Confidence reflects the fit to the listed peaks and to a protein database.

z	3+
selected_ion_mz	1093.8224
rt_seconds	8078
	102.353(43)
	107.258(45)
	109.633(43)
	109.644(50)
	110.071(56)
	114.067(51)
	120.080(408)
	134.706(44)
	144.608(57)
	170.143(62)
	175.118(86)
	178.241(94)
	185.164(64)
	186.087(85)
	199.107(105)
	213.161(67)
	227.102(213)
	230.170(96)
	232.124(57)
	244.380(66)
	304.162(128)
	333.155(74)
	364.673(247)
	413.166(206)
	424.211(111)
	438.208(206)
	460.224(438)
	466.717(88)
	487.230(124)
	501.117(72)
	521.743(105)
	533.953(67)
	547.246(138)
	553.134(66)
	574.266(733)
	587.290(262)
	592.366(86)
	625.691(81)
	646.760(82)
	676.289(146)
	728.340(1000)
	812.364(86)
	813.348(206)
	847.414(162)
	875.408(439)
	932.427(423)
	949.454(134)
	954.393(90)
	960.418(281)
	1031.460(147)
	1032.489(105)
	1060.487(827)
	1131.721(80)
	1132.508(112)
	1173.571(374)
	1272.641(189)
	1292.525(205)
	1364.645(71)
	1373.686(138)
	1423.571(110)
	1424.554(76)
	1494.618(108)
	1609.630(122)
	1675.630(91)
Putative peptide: (+229.16)-DDNPGFGQLVTPEADAMC(+57.02)TAFHENEQ(+0.98)R (probable); else (+229.16)-DDNPGFGQLVTPEADAMC(+57.02)TAFHEN(+0.98)EQR (unlikely)
Positional isomers that this scan does not fully resolve.
Elemental formula: C135[13C]4H208N37[15N]O50S2 | Monoisotopic mass: 3278.4447 Da | Error: +0.2 ppm | Intensity explained: 75% | Backbone bonds with an ion: 21 of 26 | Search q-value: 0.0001 | Precursor neutral mass: 3278.445 Da
Fragment annotation for the first candidate: 110.071 (imm. H); 120.080 (imm. F); 175.118 (y1); 185.164 (internal LV-CO); 186.087 (internal GQ); 199.107 (internal TP); 213.161 (internal LV); 227.102 (internal PE); 230.170 (whole tag); 304.162 (y2); 333.155 (internal FGQ); 413.166 (internal PEAD); 460.224 (b2); 487.230 (internal PGFGQ); 547.246 (y4); 574.266 (b3); 676.289 (y5); 728.340 (b5); 813.348 (y6); 847.414 (a6); 875.408 (b6); 932.427 (b7); 960.418 (y7); 1031.460 (y8); 1032.489 (a8); 1060.487 (b8); 1132.508 (y9); 1173.571 (b9); 1272.641 (b10); 1292.525 (y10); 1373.686 (b11); 1423.571 (y11); 1494.618 (y12); 1609.630 (y13)

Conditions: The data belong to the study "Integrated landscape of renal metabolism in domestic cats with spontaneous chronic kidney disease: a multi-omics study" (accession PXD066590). The biological material was derived from Felis catus. Conditions of this sample: material: kidney cortex. Peptides were produced with trypsin as the protease. MS/MS acquired on Orbitrap Fusion Lumos.